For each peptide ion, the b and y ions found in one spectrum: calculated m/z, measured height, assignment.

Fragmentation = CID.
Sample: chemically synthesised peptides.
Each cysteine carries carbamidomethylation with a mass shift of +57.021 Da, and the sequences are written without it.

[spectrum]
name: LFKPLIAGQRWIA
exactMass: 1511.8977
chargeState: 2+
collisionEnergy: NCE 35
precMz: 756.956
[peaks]
(261.160 : 10) b2
(389.255 : 30) b3
(401.222 : 10) y7++
(486.307 : 20) b4
(514.306 : 20) y9++
(545.319 : 40) y4
(562.851 : 40) b10++
(599.392 : 50) b5
(626.880 : 400) y11++
(655.890 : 220) b11++
(673.378 : 40) y5
(700.414 : 80) y12++
(712.476 : 1000) b6
(730.399 : 180) y6
(783.513 : 70) b7
(801.437 : 210) y7
(840.534 : 20) b8
(914.521 : 80) y8
(968.593 : 40) b9
(1027.605 : 30) y9
(1124.694 : 840) b10
(1252.752 : 20) y11
(1310.773 : 10) b11

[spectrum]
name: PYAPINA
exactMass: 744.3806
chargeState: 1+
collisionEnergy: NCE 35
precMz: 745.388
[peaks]
(261.123 : 30) b2
(317.182 : 20) y3
(332.160 : 70) b3
(414.235 : 1000) y4
(429.213 : 40) b4
(485.272 : 340) y5
(542.297 : 190) b5
(648.335 : 20) y6
(656.340 : 200) b6

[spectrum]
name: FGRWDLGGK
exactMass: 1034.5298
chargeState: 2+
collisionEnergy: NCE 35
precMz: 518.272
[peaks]
(204.134 : 50) y2
(261.156 : 100) y3
(374.240 : 900) y4
(416.227 : 20) y7++
(489.267 : 40) y5
(547.278 : 40) b4
(662.305 : 1000) b5
(775.389 : 130) b6
(832.410 : 100) b7
(888.469 : 10) y8
(889.432 : 110) b8

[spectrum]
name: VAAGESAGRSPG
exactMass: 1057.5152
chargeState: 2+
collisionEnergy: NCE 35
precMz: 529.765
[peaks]
(171.113 : 80) b2
(173.092 : 300) y2
(242.150 : 80) b3
(260.124 : 240) y3
(299.171 : 70) b4
(380.683 : 20) y8++
(400.206 : 140) b9++
(416.225 : 140) y4
(428.214 : 270) b5
(443.723 : 120) b10++
(444.712 : 550) y10++
(473.247 : 810) y5
(480.231 : 20) y11++
(492.249 : 290) b11++
(515.246 : 200) b6
(544.284 : 320) y6
(586.283 : 320) b7
(631.316 : 620) y7
(643.305 : 80) b8
(760.358 : 90) y8
(799.406 : 560) b9
(817.380 : 220) y9
(886.438 : 1000) b10
(888.417 : 330) y10

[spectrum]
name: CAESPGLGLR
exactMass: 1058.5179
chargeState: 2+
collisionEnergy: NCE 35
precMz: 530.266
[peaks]
(175.119 : 50) y1
(232.075 : 350) b2
(288.203 : 30) y2
(306.695 : 40) y6++
(345.224 : 210) y3
(350.211 : 10) y7++
(361.118 : 510) b3
(448.150 : 340) b4
(458.309 : 30) y4
(515.330 : 70) y5
(545.202 : 10) b5
(602.224 : 10) b6
(612.383 : 1000) y6
(699.415 : 780) y7
(715.308 : 90) b7
(772.329 : 20) b8
(828.457 : 900) y8
(885.413 : 50) b9
(899.495 : 50) y9

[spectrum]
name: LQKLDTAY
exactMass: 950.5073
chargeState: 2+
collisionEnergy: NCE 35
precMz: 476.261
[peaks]
(182.081 : 750) y1
(242.150 : 360) b2
(253.118 : 110) y2
(299.682 : 10) b5++
(350.205 : 20) b6++
(354.166 : 80) y3
(370.245 : 80) b3
(385.724 : 280) b7++
(419.719 : 100) y7++
(469.193 : 10) y4
(483.329 : 50) b4
(582.277 : 90) y5
(598.356 : 160) b5
(699.404 : 130) b6
(710.372 : 970) y6
(770.441 : 1000) b7
(838.430 : 140) y7

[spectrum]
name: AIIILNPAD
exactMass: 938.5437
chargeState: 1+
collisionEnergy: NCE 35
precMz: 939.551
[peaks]
(298.213 : 80) b3
(302.135 : 70) y3
(411.297 : 240) b4
(416.178 : 140) y4
(524.381 : 290) b5
(529.262 : 70) y5
(638.424 : 1000) b6
(642.346 : 90) y6
(735.476 : 70) b7
(755.430 : 100) y7
(806.513 : 250) b8